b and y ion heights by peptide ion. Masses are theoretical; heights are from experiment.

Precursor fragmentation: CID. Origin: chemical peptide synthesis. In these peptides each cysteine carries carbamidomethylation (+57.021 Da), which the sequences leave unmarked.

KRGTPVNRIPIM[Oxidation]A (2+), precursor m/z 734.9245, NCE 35
237.090, 0.07 "y2" / 285.203, 0.25 "b2" / 320.200, 0.01 "b6²⁺" / 342.225, 0.03 "b3" / 350.174, 0.03 "y3" / 377.222, 0.02 "b7²⁺" / 415.731, 0.02 "y7²⁺" / 443.272, 0.06 "b4"
447.227, 0.34 "y4" / 455.272, 0.36 "b8²⁺" / 465.266, 0.01 "y8²⁺" / 511.815, 0.33 "b9²⁺" / 513.792, 0.05 "y9²⁺" / 540.325, 0.02 "b5" / 560.311, 0.13 "y5" / 560.341, 0.13 "b10²⁺"
564.316, 0.03 "y10²⁺" / 592.826, 0.03 "y11²⁺" / 616.883, 0.33 "b11²⁺" / 639.394, 0.55 "b6" / 670.877, 0.70 "y12²⁺" / 690.401, 1.00 "b12²⁺" / 716.412, 0.29 "y6" / 753.437, 0.10 "b7"
830.455, 0.04 "y7" / 909.538, 0.11 "b8" / 929.524, 0.02 "y8" / 1022.622, 0.11 "b9" / 1026.576, 0.22 "y9" / 1119.675, 0.01 "b10" / 1127.624, 0.09 "y10" / 1184.646, 0.56 "y11"
1232.759, 0.01 "b11" / 1340.747, 0.03 "y12"

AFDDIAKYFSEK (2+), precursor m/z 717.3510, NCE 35
219.113, 0.06 "b2" / 276.155, 0.03 "y2" / 334.140, 0.08 "b3" / 363.187, 0.13 "y3" / 381.195, 0.01 "b7²⁺" / 401.211, 0.01 "y6²⁺" / 436.729, 0.02 "y7²⁺" / 449.167, 0.30 "b4"
493.271, 0.06 "y8²⁺" / 510.256, 0.19 "y4" / 536.261, 0.01 "b9²⁺" / 550.785, 0.32 "y9²⁺" / 562.251, 0.11 "b5" / 579.777, 0.01 "b10²⁺" / 608.298, 0.50 "y10²⁺" / 633.288, 0.12 "b6"
644.298, 0.01 "b11²⁺" / 673.319, 0.57 "y5" / 681.832, 0.21 "y11²⁺" / 761.383, 0.04 "b7" / 801.414, 0.41 "y6" / 872.451, 1.00 "y7" / 924.446, 0.14 "b8" / 985.535, 0.25 "y8"
1071.515, 0.14 "b9" / 1100.562, 0.15 "y9" / 1158.547, 0.05 "b10" / 1215.589, 0.26 "y10" / 1287.589, 0.12 "b11" / 1362.658, 0.01 "y11"

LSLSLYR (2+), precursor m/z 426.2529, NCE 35
175.119, 0.02 "y1" / 201.123, 0.34 "b2" / 314.207, 0.03 "b3" / 326.195, 0.15 "y5²⁺" / 338.182, 0.14 "y2" / 369.711, 0.02 "y6²⁺" / 401.239, 0.07 "b4" / 451.266, 0.17 "y3"
514.324, 0.04 "b5" / 538.298, 0.55 "y4" / 651.382, 1.00 "y5" / 677.387, 0.01 "b6" / 738.414, 0.21 "y6"

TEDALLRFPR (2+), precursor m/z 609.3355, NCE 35
175.119, 0.01 "y1" / 231.098, 0.02 "b2" / 272.172, 0.04 "y2" / 344.716, 0.01 "y5²⁺" / 346.124, 0.05 "b3" / 400.219, 0.01 "b7²⁺" / 401.258, 0.03 "y6²⁺" / 417.162, 0.03 "b4"
419.240, 0.10 "y3" / 436.777, 1.00 "y7²⁺" / 473.753, 0.01 "b8²⁺" / 494.290, 0.48 "y8²⁺" / 522.280, 0.01 "b9²⁺" / 530.246, 0.02 "b5" / 575.341, 0.02 "y4" / 643.330, 0.01 "b6"
688.425, 0.02 "y5" / 799.431, 0.07 "b7" / 801.509, 0.01 "y6" / 872.547, 0.01 "y7" / 946.499, 0.04 "b8" / 987.573, 0.01 "y8" / 1043.552, 0.02 "b9" / 1116.616, 0.01 "y9"

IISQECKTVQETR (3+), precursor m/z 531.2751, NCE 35
175.119, 0.01 "y1" / 227.175, 0.06 "b2" / 267.138, 0.01 "y4²⁺" / 276.167, 0.03 "y2" / 314.207, 0.01 "b3" / 316.672, 0.01 "y5²⁺" / 367.196, 0.01 "y6²⁺" / 405.209, 0.01 "y3"
430.221, 0.01 "b7²⁺" / 431.243, 0.01 "y7²⁺" / 442.266, 0.01 "b4" / 480.745, 0.02 "b8²⁺" / 511.258, 0.02 "y8²⁺" / 533.268, 0.01 "y4" / 571.309, 0.01 "b5" / 575.780, 0.03 "y9²⁺"
594.308, 0.01 "b10²⁺" / 632.336, 0.01 "y5" / 639.809, 0.03 "y10²⁺" / 658.829, 0.01 "b11²⁺" / 683.325, 1.00 "y11²⁺" / 731.339, 0.01 "b6" / 733.384, 0.01 "y6" / 739.867, 0.05 "y12²⁺"
859.434, 0.01 "b7" / 861.479, 0.01 "y7" / 960.482, 0.01 "b8" / 1021.510, 0.01 "y8" / 1059.550, 0.01 "b9"

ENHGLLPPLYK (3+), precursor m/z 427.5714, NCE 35
147.113, 0.01 "y1" / 191.079, 0.01 "b3²⁺" / 212.134, 0.01 "y3²⁺" / 244.093, 0.01 "b2" / 276.132, 0.01 "b5²⁺" / 309.186, 1.00 "y5²⁺" / 310.176, 0.14 "y2" / 332.674, 0.14 "b6²⁺"
365.729, 0.04 "y6²⁺" / 381.152, 0.10 "b3" / 381.201, 0.10 "b7²⁺" / 422.271, 0.01 "y7²⁺" / 423.260, 0.01 "y3" / 438.173, 0.01 "b4" / 486.269, 0.01 "b9²⁺" / 519.311, 0.01 "y9²⁺"
520.313, 0.16 "y4" / 551.257, 0.03 "b5" / 567.801, 0.01 "b10²⁺" / 576.332, 0.01 "y10²⁺" / 617.366, 0.75 "y5" / 664.341, 0.13 "b6" / 730.450, 0.01 "y6" / 843.534, 0.01 "y7"
971.531, 0.01 "b9"

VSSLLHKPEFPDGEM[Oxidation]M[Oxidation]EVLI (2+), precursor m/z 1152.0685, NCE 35
387.224, 0.01 "b4" / 473.297, 0.01 "y4" / 500.308, 0.03 "b5" / 618.343, 0.01 "b11²⁺" / 620.332, 0.03 "y5" / 637.367, 0.38 "b6" / 765.462, 0.64 "b7" / 767.368, 0.06 "y6"
768.888, 0.01 "b14²⁺" / 833.889, 0.02 "y14²⁺" / 842.406, 0.04 "b15²⁺" / 862.515, 0.02 "b8" / 896.410, 0.01 "y7" / 902.418, 0.14 "y15²⁺" / 915.924, 0.09 "b16²⁺" / 953.432, 0.17 "y8"
958.960, 0.08 "y16²⁺" / 980.445, 0.36 "b17²⁺" / 991.557, 0.28 "b9" / 1068.459, 0.07 "y9" / 1102.534, 0.12 "y19²⁺" / 1138.625, 0.53 "b10" / 1165.512, 0.23 "y10" / 1235.678, 0.03 "b11"
1312.580, 0.19 "y11" / 1350.705, 1.00 "b12" / 1407.727, 0.10 "b13" / 1441.623, 0.01 "y12" / 1536.769, 0.19 "b14" / 1538.675, 0.52 "y13" / 1666.770, 0.20 "y14" / 1683.805, 0.06 "b15"
1803.829, 0.08 "y15" / 1830.840, 0.01 "b16" / 1916.913, 0.01 "y16" / 1959.883, 0.01 "b17"

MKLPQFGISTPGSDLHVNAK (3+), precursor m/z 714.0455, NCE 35
216.134, 0.01 "y4²⁺" / 218.150, 0.01 "y2" / 260.143, 0.09 "b2" / 284.664, 0.02 "y5²⁺" / 299.673, 0.01 "b5²⁺" / 332.193, 0.05 "y3" / 341.206, 0.03 "y6²⁺" / 373.207, 0.19 "b6²⁺"
373.227, 0.19 "b3" / 401.718, 0.01 "b7²⁺" / 431.261, 0.06 "y4" / 442.235, 0.02 "y8²⁺" / 470.280, 0.02 "b4" / 470.746, 0.02 "y9²⁺" / 501.776, 0.02 "b9²⁺" / 519.272, 0.33 "y10²⁺"
552.299, 0.05 "b10²⁺" / 568.320, 0.08 "y5" / 569.796, 0.05 "y11²⁺" / 598.338, 0.06 "b5" / 613.312, 0.09 "y12²⁺" / 629.337, 0.03 "b12²⁺" / 681.404, 0.08 "y6" / 698.365, 0.09 "y14²⁺"
745.407, 0.06 "b6" / 771.899, 0.06 "y15²⁺" / 786.908, 0.03 "b15²⁺" / 796.431, 0.04 "y7" / 802.428, 0.11 "b7" / 835.928, 0.01 "y16²⁺" / 883.463, 0.03 "y8" / 884.455, 1.00 "y17²⁺"
904.972, 0.03 "b17²⁺" / 915.512, 0.13 "b8" / 940.997, 0.29 "y18²⁺" / 961.993, 0.03 "b18²⁺" / 997.512, 0.05 "b19²⁺" / 1002.544, 0.05 "b9" / 1005.044, 0.02 "y19²⁺" / 1037.537, 0.32 "y10"
1103.592, 0.17 "b10" / 1138.585, 0.02 "y11" / 1200.645, 0.01 "b11" / 1225.617, 0.04 "y12" / 1257.666, 0.01 "b12" / 1338.701, 0.01 "y13" / 1344.698, 0.01 "b13" / 1395.723, 0.01 "y14"
1459.725, 0.01 "b14" / 1542.791, 0.01 "y15"

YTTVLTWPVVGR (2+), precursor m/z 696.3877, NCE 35
232.140, 0.10 "y2" / 265.118, 0.05 "b2" / 331.209, 0.11 "y3" / 357.208, 0.02 "y6²⁺" / 366.166, 0.01 "b3" / 430.277, 0.03 "y4" / 464.274, 0.06 "y8²⁺" / 465.234, 0.09 "b4"
527.330, 0.97 "y5" / 564.332, 0.15 "y10²⁺" / 578.318, 0.19 "b5" / 679.366, 0.36 "b6" / 713.409, 1.00 "y6" / 814.457, 0.93 "y7" / 865.445, 0.22 "b7" / 927.541, 0.78 "y8"
962.498, 0.03 "b8" / 1026.609, 0.10 "y9" / 1061.567, 0.03 "b9" / 1127.657, 0.13 "y10" / 1160.635, 0.09 "b10" / 1217.656, 0.06 "b11" / 1228.705, 0.01 "y11"

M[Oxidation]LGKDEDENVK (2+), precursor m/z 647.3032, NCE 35
246.181, 0.09 "y2" / 261.127, 0.21 "b2" / 281.139, 0.01 "b5²⁺" / 318.148, 0.10 "b3" / 345.660, 0.01 "b6²⁺" / 360.224, 0.21 "y3" / 367.172, 0.01 "y6²⁺" / 403.173, 0.01 "b7²⁺"
446.243, 0.07 "b4" / 467.695, 0.03 "b8²⁺" / 489.267, 0.97 "y4" / 517.243, 0.46 "y9²⁺" / 524.716, 0.26 "b9²⁺" / 561.270, 0.19 "b5" / 573.786, 0.22 "y10²⁺" / 574.250, 0.22 "b10²⁺"
604.294, 0.21 "y5" / 690.313, 0.12 "b6" / 733.336, 0.39 "y6" / 805.340, 0.80 "b7" / 848.363, 1.00 "y7" / 934.382, 0.18 "b8" / 976.458, 0.20 "y8" / 1033.480, 0.73 "y9"
1048.425, 0.25 "b9" / 1146.564, 0.04 "y10" / 1147.494, 0.33 "b10"

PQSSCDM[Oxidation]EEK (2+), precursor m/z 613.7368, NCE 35
226.119, 0.18 "b2" / 276.155, 0.04 "y2" / 313.151, 0.18 "b3" / 414.149, 0.20 "y6²⁺" / 552.233, 0.63 "y4" / 560.213, 0.60 "b5" / 565.210, 0.07 "y9²⁺" / 675.240, 0.21 "b6"
822.276, 0.03 "b7" / 827.291, 0.32 "y6" / 914.323, 0.07 "y7" / 951.318, 0.21 "b8" / 1001.355, 1.00 "y8" / 1080.361, 0.08 "b9"

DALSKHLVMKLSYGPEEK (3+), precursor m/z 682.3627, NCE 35
203.103, 0.01 "y3²⁺" / 258.145, 0.04 "b5²⁺" / 276.155, 0.09 "y2" / 280.140, 0.01 "y5²⁺" / 300.155, 0.03 "b3" / 361.671, 0.01 "y6²⁺" / 383.216, 0.01 "b7²⁺" / 387.187, 0.04 "b4"
405.187, 0.01 "y7²⁺" / 405.198, 0.01 "y3" / 432.751, 0.03 "b8²⁺" / 461.729, 0.01 "y8²⁺" / 498.271, 0.03 "b9²⁺" / 502.251, 0.05 "y4" / 515.282, 0.02 "b5" / 525.777, 0.05 "y9²⁺"
559.272, 0.17 "y5" / 562.318, 0.17 "b10²⁺" / 591.297, 0.39 "y10²⁺" / 618.860, 0.31 "b11²⁺" / 640.831, 0.08 "y11²⁺" / 652.341, 0.04 "b6" / 697.373, 0.04 "y12²⁺" / 722.336, 0.18 "y6"
743.908, 0.12 "b13²⁺" / 765.903, 0.21 "y13²⁺" / 772.419, 0.07 "b14²⁺" / 809.368, 0.39 "y7" / 820.945, 0.04 "b15²⁺" / 829.950, 0.09 "y14²⁺" / 864.494, 0.18 "b8" / 873.466, 0.33 "y15²⁺"
885.466, 1.00 "b16²⁺" / 922.452, 0.35 "y8" / 930.008, 0.05 "y16²⁺" / 949.988, 0.15 "b17²⁺" / 965.527, 0.01 "y17²⁺" / 995.534, 0.12 "b9" / 1050.547, 0.06 "y9" / 1123.629, 0.01 "b10"
1181.587, 0.04 "y10" / 1236.713, 0.01 "b11" / 1280.656, 0.01 "y11" / 1323.745, 0.01 "b12" / 1393.740, 0.01 "y12" / 1486.809, 0.01 "b13" / 1530.798, 0.01 "y13" / 1543.830, 0.01 "b14"

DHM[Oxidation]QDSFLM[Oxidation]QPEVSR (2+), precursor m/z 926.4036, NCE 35
262.151, 0.02 "y2" / 361.219, 0.09 "y3" / 400.129, 0.08 "b3" / 439.161, 0.01 "b7²⁺" / 488.250, 0.01 "y8²⁺" / 490.262, 0.03 "y4" / 528.187, 0.06 "b4" / 569.221, 0.03 "b9²⁺"
587.315, 1.00 "y5" / 605.300, 0.01 "y10²⁺" / 633.250, 0.01 "b10²⁺" / 643.214, 0.26 "b5" / 662.814, 0.01 "y11²⁺" / 715.373, 0.45 "y6" / 726.843, 0.01 "y12²⁺" / 730.246, 0.07 "b6"
746.298, 0.01 "b12²⁺" / 800.361, 0.19 "y13²⁺" / 839.348, 0.02 "b14²⁺" / 862.409, 0.76 "y7" / 868.890, 0.80 "y14²⁺" / 877.315, 0.24 "b7" / 975.493, 0.32 "y8" / 990.399, 0.23 "b8"
1122.561, 0.17 "y9" / 1137.434, 0.28 "b9" / 1209.593, 0.49 "y10" / 1265.493, 0.48 "b10" / 1324.620, 0.19 "y11" / 1362.545, 0.01 "b11" / 1452.679, 0.23 "y12" / 1491.588, 0.06 "b12"
1590.656, 0.12 "b13" / 1599.714, 0.18 "y13" / 1677.688, 0.04 "b14"